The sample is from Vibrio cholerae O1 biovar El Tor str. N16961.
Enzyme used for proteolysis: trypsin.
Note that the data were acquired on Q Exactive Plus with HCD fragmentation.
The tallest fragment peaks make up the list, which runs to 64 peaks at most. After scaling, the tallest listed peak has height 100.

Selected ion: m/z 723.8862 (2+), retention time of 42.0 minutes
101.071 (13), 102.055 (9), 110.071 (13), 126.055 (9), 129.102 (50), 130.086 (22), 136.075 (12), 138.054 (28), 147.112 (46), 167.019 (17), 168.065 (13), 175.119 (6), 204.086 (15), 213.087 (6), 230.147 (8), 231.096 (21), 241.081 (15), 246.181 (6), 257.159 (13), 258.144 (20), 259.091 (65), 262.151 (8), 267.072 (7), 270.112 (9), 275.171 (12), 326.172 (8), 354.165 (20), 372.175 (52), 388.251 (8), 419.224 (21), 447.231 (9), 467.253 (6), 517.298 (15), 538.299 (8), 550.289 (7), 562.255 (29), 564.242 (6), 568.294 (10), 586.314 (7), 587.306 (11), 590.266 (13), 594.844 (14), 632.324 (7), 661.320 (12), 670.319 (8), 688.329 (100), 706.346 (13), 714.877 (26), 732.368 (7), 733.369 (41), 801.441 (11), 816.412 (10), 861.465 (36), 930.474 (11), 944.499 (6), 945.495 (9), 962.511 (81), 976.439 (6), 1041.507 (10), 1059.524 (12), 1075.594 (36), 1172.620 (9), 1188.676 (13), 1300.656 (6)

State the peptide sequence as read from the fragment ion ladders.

Taking the precursor at m/z 723.8862 with its charge of 2+, we get a neutral mass of 1445.758 Da.

y series, read from the C-terminus, starting from water plus a proton (19.018):
y1 147.112: +128.094 = K
y2 275.171: +128.059 = Q
y3 388.251: +113.080 = L/I
y4 517.298: +129.047 = E
y5 632.324: +115.026 = D
y6 733.369: +101.045 = T
y7 861.465: +128.096 = K
y8 962.511: +101.046 = T
y9 1075.594: +113.083 = L/I
y10 1188.676: +113.082 = L/I
MH+ - last y ion: 258.09 = tentatively E + E

Take a proton (1.007) as the start and read the b series from the N-terminus:
b2 259.091: +258.084 = tentatively E + E
b3 372.175: +113.084 = L/I
b5 586.314: +214.139 = a gap (could be L/I + T, in either order)
b(n) 930.474: +344.160 = a gap (residues unknown)
b(n) 1059.524: +129.050 = E
b(n) 1300.656: +241.132 = a gap (could be L/I + Q, in either order)
From the end of the b ladder to the whole peptide (MH+, less water): 128.10 = K

These steps get as far as <258.084>LLTKTDELQK, leaving the gaps open. Leu and Ile weigh the same, so both are written L.

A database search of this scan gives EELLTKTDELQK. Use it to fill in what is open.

258.084 = EE (calculated 258.085)
Total: 1445.761 Da calculated, 1445.758 Da from the precursor.

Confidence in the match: 0.99
Identified fragments: 101.07: imm Q, 102.06: a1, 129.10: y1-H2O, 130.09: y1-NH3, 147.11: y1, 230.15: internal TK, 231.10: a2, 241.08: b2-H2O, 257.16: y2-H2O, 258.14: y2-NH3, 259.09: b2, 275.17: y2, 354.17: b3-H2O, 372.18: b3, 388.25: y3, 467.25: b4-H2O, 517.30: y4, 538.30: y9++, 568.29: b5-H2O, 586.31: b5, 594.84: y10++, 632.32: y5, 714.88: precursor-H2O++, 733.37: y6, 861.47: y7, 930.47: b8, 944.50: y8-H2O, 945.50: y8-NH3, 962.51: y8, 1041.51: b9-H2O, 1059.52: b9, 1075.59: y9, 1188.68: y10, 1300.66: b11